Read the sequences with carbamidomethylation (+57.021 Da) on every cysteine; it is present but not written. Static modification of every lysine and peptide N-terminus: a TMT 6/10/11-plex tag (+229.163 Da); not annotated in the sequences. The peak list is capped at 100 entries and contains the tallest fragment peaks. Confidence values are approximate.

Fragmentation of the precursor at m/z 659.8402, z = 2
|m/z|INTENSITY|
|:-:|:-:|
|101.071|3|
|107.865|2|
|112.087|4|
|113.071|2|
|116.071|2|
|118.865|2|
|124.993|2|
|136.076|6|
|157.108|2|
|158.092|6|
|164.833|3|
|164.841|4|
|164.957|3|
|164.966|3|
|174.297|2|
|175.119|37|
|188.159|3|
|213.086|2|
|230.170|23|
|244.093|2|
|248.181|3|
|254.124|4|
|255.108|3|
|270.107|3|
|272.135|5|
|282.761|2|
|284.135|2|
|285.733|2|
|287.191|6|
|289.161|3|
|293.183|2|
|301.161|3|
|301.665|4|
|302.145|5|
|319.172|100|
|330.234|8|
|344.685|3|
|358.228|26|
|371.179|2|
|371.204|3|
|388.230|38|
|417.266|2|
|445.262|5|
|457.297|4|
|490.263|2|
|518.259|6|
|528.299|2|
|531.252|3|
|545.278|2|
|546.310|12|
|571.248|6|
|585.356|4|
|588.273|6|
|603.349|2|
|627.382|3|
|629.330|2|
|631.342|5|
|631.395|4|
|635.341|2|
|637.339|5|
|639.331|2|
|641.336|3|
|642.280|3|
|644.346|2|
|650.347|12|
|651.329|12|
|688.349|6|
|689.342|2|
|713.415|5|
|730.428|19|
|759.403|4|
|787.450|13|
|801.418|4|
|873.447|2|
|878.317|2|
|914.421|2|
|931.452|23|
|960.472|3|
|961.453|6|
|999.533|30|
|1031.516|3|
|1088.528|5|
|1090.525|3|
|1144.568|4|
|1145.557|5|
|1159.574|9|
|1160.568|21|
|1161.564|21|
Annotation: 101.071 -> immonium Q | 112.087 -> immonium R-17 | 157.108 -> y1-18 | 158.092 -> y1-17 | 175.119 -> y1 | 230.170 -> tag ion | 244.093 -> int(AGD) | 272.135 -> y2-17 | 289.161 -> y2 | 330.234 -> a1 | 358.228 -> b1 | 371.204 -> y3-17 | 388.230 -> y3 | 490.263 -> a2 | 518.259 -> b2 | 603.349 -> a3 | 631.342 -> b3 | 651.329 -> parent-17^2 | 759.403 -> b5 | 801.418 -> y8 | 914.421 -> b7-17 | 931.452 -> b7 | 961.453 -> y9 | 1144.568 -> b9
Candidate: QCIGAGDVNR
ID confidence: 0.99
Other candidates: none close
PTMs: only the fixed ones
Matched intensity: 36%
Bonds covered: 7 of 9
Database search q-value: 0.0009
Order not shown by the fragments: G4-A5, G6-D7

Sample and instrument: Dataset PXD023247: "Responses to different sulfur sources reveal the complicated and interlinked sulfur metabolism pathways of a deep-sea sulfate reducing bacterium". In terms of species, the sample is from Oceanidesulfovibrio marinus. Experimental condition: run type: fraction series; strain: CS1; material: cells. Digest: trypsin. MS instrument: Q Exactive Plus | fragmentation: HCD.